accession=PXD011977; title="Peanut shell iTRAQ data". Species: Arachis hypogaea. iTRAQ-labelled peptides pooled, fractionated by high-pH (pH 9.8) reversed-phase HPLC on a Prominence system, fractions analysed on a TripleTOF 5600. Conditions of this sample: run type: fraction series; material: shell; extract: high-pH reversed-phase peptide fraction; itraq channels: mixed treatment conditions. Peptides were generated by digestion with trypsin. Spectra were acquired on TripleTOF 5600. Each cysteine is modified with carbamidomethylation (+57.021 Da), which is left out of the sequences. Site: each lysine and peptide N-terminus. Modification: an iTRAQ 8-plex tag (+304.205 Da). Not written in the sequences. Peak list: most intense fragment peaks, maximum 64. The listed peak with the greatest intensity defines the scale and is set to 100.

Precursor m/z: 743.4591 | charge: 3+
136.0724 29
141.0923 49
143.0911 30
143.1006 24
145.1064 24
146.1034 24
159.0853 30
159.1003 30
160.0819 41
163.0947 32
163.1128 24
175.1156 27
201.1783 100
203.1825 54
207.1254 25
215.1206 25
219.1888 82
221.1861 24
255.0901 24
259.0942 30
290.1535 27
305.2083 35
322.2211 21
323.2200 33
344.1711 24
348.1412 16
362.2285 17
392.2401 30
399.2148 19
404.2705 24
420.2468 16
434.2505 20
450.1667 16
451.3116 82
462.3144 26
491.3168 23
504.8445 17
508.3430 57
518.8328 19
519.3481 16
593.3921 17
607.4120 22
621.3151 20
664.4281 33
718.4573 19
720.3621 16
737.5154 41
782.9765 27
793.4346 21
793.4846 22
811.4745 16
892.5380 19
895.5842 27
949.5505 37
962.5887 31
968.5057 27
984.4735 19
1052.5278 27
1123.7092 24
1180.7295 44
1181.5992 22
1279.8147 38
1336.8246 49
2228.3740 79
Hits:
1. KWISGVGVEGVGK, 99%
Modifications: only the fixed ones | Elemental formula: C81[13C]21H170N25[15N]3O26 | Monoisotopic mass: 2227.3457 Da | Precursor mass error: +4.4 ppm | Cleavages seen: 11 of 12 | Stretches of unproven order: W2-I3
Labelled peaks: y1 451.3116, y2-NH3 491.3168, y2 508.3430, b3++ 518.8328, y3 607.4120, y4 664.4281, b8++ 718.4573, b1 737.5154, b9++ 782.9765, y5 793.4846, b10++ 811.4745, y6 892.5380, a2 895.5842, y7 949.5505, b4 1123.7092, b5 1180.7295, b6 1279.8147, b7 1336.8246